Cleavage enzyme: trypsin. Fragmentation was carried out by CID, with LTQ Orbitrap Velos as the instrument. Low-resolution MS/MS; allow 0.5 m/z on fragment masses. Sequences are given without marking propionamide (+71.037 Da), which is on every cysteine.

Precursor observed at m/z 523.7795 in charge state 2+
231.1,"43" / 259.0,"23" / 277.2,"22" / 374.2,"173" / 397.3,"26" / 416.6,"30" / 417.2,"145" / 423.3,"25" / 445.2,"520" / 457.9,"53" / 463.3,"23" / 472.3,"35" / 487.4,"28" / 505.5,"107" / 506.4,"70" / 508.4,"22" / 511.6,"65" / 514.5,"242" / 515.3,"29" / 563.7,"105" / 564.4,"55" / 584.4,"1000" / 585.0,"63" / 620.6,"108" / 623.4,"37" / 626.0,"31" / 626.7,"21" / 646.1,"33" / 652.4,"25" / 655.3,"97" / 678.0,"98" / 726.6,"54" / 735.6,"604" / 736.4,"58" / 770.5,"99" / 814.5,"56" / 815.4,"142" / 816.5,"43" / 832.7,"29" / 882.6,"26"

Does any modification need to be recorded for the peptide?
Modifications to report: none.

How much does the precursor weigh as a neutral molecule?
1045.544 Da, found by subtracting 1.00728 from the m/z and multiplying the difference by 2.

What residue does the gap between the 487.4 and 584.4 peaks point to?
For a gap of 97.0, the match is proline (P), with residue mass 97.1.

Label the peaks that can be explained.
  487.4 y4
  584.4 y5 +P
  655.3 y6 +A
  770.5 y7 +D
  277.2 b2 +EF
  463.3 b4 +DA
  259.0 b2-H2O
  445.2 b4-H2O
  374.2 y3 or b3-H2O
  514.5 parent-H2O^2

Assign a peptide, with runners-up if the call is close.
EFDAPLNIK [0.99]

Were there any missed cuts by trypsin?
Count: 0.